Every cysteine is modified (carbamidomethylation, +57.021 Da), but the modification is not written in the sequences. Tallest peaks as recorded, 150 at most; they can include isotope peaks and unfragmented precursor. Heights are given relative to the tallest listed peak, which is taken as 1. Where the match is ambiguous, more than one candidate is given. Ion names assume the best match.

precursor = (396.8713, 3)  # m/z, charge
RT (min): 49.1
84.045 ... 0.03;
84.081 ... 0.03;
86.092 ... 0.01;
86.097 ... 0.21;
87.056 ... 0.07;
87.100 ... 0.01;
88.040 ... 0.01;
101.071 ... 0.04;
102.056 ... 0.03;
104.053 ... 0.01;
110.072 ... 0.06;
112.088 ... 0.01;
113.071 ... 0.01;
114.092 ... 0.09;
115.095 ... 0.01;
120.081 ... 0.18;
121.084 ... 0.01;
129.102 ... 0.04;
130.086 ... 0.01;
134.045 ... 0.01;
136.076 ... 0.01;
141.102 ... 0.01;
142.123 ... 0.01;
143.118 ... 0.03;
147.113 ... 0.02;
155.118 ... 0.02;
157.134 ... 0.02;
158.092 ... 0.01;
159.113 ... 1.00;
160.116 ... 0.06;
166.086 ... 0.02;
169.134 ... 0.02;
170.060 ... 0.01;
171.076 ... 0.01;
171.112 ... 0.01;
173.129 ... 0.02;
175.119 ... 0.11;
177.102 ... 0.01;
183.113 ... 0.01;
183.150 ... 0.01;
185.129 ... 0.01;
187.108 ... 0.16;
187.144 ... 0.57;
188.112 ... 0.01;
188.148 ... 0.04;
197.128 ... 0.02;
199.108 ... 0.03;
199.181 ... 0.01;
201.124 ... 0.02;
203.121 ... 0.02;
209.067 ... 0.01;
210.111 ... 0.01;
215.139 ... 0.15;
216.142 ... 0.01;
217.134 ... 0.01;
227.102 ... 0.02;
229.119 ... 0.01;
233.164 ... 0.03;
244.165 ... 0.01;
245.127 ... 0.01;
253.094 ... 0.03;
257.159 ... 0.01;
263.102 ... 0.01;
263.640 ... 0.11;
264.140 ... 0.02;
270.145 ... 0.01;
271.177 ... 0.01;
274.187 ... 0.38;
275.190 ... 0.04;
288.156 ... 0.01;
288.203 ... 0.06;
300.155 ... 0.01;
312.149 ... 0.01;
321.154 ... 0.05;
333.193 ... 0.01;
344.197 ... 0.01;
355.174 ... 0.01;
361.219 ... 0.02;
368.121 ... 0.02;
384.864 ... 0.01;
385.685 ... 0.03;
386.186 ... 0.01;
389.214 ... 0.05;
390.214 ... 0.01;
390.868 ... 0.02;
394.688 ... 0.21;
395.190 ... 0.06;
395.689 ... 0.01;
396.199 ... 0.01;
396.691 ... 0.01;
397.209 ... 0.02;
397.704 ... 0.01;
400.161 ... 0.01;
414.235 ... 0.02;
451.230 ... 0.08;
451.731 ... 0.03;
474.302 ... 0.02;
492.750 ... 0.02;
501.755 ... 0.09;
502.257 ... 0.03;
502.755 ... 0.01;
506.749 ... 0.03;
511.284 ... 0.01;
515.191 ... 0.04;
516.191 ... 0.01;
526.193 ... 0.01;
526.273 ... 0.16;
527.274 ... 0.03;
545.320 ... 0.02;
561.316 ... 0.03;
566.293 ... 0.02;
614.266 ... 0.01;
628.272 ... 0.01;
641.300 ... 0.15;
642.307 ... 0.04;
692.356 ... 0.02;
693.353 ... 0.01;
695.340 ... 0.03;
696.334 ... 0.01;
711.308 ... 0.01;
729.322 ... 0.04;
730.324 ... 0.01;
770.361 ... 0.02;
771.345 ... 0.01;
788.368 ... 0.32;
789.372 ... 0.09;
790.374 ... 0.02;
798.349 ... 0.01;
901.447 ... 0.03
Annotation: 175.119 y1 | 274.187 y2 | 389.214 y3 | 526.273 y4 | 263.640 y4²⁺ | 641.300 y5 | 321.154 y5²⁺ | 788.368 y6 | 394.688 y6²⁺ | 901.447 y7 | 451.230 y7²⁺ | 501.755 y8²⁺ | 187.108 b2 | 288.156 b3 | 158.092 y1-NH3 | 257.159 y2-NH3 | 312.149 y5-H2O²⁺ | 770.361 y6-H2O | 771.345 y6-NH3 | 385.685 y6-H2O²⁺ | 492.750 y8-H2O²⁺ | 270.145 b3-H2O | 159.113 a2 | 390.868 p-H2O³⁺ | 173.129 internal VT-CO | 183.113 internal VT-H2O | 187.144 internal TL-CO | 197.128 internal TL-H2O | 201.124 internal VT | 215.139 internal TL | 253.094 internal DH | 263.102 internal FD | 368.121 internal DHD | 400.161 internal FDH | 515.191 internal FDHD | 86.097 imm L/I | 88.040 imm D | 110.072 imm H | 112.088 imm R-NH3 | 120.081 imm F | 87.100 imm L/I iso1 | 121.084 imm F iso1 | 160.116 a2 iso1 | 188.112 b2 iso1 | 188.148 internal TL-CO iso1 | 216.142 internal TL iso1 | 264.140 y4²⁺ iso1 | 275.190 y2 iso1 | 386.186 y6-H2O²⁺ iso1 | 390.214 y3 iso1 | 395.190 y6²⁺ iso1 | 395.689 y6²⁺ iso2 | 451.731 y7²⁺ iso1 | 502.257 y8²⁺ iso1 | 502.755 y8²⁺ iso2 | 516.191 internal FDHD iso1 | 527.274 y4 iso1 | 642.307 y5 iso1 | 789.372 y6 iso1 | 790.374 y6 iso2
Assignment: SVTLFDHDVR 99%
PTMs: none | Mass error: -1.2 ppm | Intensity explained: 82% | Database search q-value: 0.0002 | Neutral mass: 1187.592 Da | Residues whose order the peaks leave open: S1-V2

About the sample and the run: The sample was sourced from Methylocystis hydrogenophila. Recorded for this sample: strain: SC2; material: cells. Protease used: trypsin. Source instrument: Q Exactive.